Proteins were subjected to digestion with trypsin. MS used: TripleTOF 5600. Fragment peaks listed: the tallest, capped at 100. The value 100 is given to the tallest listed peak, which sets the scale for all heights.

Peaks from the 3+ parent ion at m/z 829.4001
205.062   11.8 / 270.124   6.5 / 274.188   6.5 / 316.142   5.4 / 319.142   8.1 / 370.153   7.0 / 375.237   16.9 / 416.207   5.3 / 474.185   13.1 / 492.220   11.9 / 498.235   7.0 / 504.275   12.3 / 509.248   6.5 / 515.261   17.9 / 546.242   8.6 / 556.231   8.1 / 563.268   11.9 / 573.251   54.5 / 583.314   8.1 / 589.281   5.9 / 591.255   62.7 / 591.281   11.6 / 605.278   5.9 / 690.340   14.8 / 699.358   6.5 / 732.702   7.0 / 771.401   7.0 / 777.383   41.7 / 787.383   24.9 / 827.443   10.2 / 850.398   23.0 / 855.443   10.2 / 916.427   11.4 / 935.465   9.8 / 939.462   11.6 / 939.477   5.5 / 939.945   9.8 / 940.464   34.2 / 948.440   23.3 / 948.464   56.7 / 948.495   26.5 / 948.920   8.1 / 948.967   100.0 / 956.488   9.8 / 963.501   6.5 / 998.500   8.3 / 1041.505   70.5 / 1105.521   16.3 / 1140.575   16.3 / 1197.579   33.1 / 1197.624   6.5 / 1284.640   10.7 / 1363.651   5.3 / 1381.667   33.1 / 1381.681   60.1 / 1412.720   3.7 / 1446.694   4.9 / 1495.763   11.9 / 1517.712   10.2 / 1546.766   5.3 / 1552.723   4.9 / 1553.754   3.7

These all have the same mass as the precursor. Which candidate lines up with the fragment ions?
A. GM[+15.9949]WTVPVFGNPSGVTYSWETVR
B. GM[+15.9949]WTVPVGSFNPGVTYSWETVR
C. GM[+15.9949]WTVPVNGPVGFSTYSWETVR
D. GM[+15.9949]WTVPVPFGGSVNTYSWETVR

Candidate A. The b and y ions that match come to 20 for A, 15 for B, 13 for C and 13 for D.

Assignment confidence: 0.99
Matched peaks:
948.967 → y17++ 13C
1041.505 → y8
591.255 → b5
1381.681 → y12
948.464 → y17++
573.251 → b5-H2O
777.383 → y6
940.464 → y7
1197.579 → y10
787.383 → b7
850.398 → y15++
515.261 → internal-PVFGN
375.237 → y3
1105.521 → b10
1140.575 → y9
690.340 → y5
474.185 → b4-H2O
504.275 → y4
563.268 → a5
1495.763 → y13
205.062 → b2
939.462 → y17-H2O++
916.427 → b8-H2O
1284.640 → y11
939.945 → y17-NH3++
319.142 → internal-FGN
699.358 → y19+++
274.188 → y2
1363.651 → y12-H2O
1546.766 → b15
1552.723 → y14